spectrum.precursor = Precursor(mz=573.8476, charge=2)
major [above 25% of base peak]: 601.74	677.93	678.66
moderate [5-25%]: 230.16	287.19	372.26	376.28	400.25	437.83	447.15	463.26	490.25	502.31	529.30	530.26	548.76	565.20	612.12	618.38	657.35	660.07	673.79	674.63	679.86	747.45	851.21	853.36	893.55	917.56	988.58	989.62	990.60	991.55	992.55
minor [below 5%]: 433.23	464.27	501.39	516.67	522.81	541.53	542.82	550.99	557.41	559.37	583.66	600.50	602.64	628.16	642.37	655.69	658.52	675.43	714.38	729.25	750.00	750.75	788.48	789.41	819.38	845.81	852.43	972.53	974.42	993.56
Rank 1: [TMT6plex]-GLEQGGK[TMT6plex]
Match confidence: 99%
Other candidates: none close
Modifications: a TMT 6/10/11-plex tag on the N-terminus and a TMT 6/10/11-plex tag on K7 | Cleavages seen: 6 of 6 | Organism: Homo sapiens | Order not shown by the fragments: none
Assigned peaks: 529.30 b3+ | 618.38 y4+ | 490.25 y3+ | 530.26 b3+ iso1 | 657.35 b4+ | 747.45 y5+ | 287.19 b1+ | 400.25 b2+ | 376.28 y1+ | 372.26 a2+ | 501.39 a3+ | 714.38 b5+ | 658.52 b4+ iso1 | 433.23 y2+

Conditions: The sample is from Homo sapiens. Sample conditions: strain: SH-SY5Y; material: cell lysate; extract: streptavidin enrichment of probe-labelled proteins. Enzyme: trypsin. Mass spectrometer Orbitrap Fusion Lumos, fragmentation CID. Fragment tolerance: 0.5 m/z.